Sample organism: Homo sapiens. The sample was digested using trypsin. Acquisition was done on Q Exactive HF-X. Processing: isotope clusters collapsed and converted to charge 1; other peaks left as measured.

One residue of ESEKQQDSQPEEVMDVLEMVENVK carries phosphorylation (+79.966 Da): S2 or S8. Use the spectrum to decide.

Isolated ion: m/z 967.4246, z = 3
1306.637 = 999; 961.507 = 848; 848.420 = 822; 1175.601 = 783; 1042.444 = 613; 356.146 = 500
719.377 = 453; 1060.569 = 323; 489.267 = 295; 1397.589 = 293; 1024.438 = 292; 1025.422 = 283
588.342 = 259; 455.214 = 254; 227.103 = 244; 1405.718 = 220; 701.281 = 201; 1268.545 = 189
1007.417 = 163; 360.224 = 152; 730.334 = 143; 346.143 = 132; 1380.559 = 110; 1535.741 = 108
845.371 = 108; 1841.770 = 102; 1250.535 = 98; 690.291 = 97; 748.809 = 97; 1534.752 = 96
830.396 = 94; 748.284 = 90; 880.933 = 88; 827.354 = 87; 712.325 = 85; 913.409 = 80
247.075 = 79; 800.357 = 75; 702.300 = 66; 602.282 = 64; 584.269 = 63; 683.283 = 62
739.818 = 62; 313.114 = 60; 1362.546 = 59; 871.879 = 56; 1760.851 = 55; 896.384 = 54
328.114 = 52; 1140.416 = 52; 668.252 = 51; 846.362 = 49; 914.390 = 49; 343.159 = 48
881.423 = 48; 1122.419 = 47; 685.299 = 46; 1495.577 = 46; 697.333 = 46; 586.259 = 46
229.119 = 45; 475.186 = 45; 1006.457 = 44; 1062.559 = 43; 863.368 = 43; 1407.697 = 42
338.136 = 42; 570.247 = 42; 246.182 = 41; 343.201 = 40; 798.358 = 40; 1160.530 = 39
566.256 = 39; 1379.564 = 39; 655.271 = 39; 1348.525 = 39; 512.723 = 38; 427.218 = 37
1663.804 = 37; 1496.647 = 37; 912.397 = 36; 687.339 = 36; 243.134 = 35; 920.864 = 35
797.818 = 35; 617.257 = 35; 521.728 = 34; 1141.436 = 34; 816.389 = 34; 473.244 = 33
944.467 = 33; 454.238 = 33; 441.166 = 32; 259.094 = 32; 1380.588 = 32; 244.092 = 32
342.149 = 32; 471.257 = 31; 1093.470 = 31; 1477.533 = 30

Checked against b5 at 602.282, b6 at 730.334 and b7 at 845.371: S8 fits, no fit for S2. The site is S8: ESEKQQDS(ph)QPEEVMDVLEMVENVK.

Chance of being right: 0.99
Fragment assignments:
1306.637: y11
961.507: y8
848.420: y7
1175.601: y10
1042.444: b9-H3PO4
356.146: internal PEE
719.377: y6
1060.569: y9
489.267: y4
1397.589: b12-H3PO4
588.342: y5
455.214: internal PEEV
227.103: internal PE
1405.718: y12
701.281: internal PEEVMD
1268.545: b11-H3PO4
360.224: y3
730.334: b6
346.143: internal VMD
845.371: b7
1841.770: b16-H3PO4
1534.752: y13
830.396: y7-H2O
748.284: b12²⁺
880.933: y15²⁺
827.354: b7-H2O
712.325: b6-H2O
247.075: internal MD
602.282: b5
584.269: b5-H2O
871.879: b15-H3PO4²⁺
1760.851: y15
328.114: b3-H2O
1140.416: b9
914.390: b8-H3PO4
1122.419: b9-H2O
1495.577: b12
586.259: internal PEEVM
229.119: internal EV
475.186: internal EVMD
338.136: internal PEE-H2O
570.247: b10-H3PO4²⁺
246.182: y2
343.201: y3-NH3
1348.525: b11-H2O
1663.804: y14
1496.647: b13-H3PO4
243.134: internal LE
920.864: b15²⁺
797.818: b13²⁺
521.728: b9-H3PO4²⁺
473.244: internal VLEM
944.467: y8-NH3
259.094: internal EE
244.092: internal QD
471.257: y4-H2O
1477.533: b12-H2O